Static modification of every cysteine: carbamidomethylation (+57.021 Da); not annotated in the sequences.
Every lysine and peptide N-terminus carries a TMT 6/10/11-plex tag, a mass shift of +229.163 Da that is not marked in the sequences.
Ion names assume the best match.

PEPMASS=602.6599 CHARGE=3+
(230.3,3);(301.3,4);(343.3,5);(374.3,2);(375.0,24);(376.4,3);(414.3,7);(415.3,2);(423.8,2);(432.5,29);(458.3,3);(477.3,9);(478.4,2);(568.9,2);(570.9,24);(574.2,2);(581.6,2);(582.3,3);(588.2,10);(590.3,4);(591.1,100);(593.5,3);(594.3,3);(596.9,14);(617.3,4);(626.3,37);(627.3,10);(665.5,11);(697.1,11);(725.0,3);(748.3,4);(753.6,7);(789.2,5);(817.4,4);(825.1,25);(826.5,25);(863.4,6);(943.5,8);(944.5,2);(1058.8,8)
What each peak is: 376.4 [y1 +K]; 477.3 [y2 +T]; 748.3 [y4 +RD]; 375.0 [y4(2+)]; 863.4 [y5 +D]; 591.1 [y8(2+) +TSE]; 697.1 [y10(2+) +PD]; 753.6 [y11(2+) +L]; 301.3 [b1 +A]; 414.3 [b2 +L]; 626.3 [b4 +PD]; 943.5 [b7 +TSE]; 665.5 [b10(2+) +DRD]; 432.5 [y5(2+) or y9(3+)]; 596.9 [precursor-H2O(3+)]; 415.3 [b2 13C]; 478.4 [y2 13C]; 627.3 [b4 13C]; 944.5 [b7 13C]
Assignment: ALPDTSEDRDTK
Certainty: 99%
Not ruled out: none in contention
PTMs: only the fixed ones
Elemental formula: C70[13C]8H130N18[15N]2O28
Theoretical neutral mass: 1804.9573 Da
Precursor error: +0.3 ppm
Matched intensity: 67%
Bonds covered: 7 of 11
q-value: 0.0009
Source protein: Striatin (Strn, O55106)
Protein positions: 271-282
Residues the ladder does not order: P3-D4, T5-E7, R9-D10

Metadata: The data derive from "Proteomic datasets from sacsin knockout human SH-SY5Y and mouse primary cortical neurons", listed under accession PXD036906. The sample was taken from Mus musculus. The protease here was trypsin. The data were collected using CID fragmentation. Fragment tolerance: 0.5 m/z.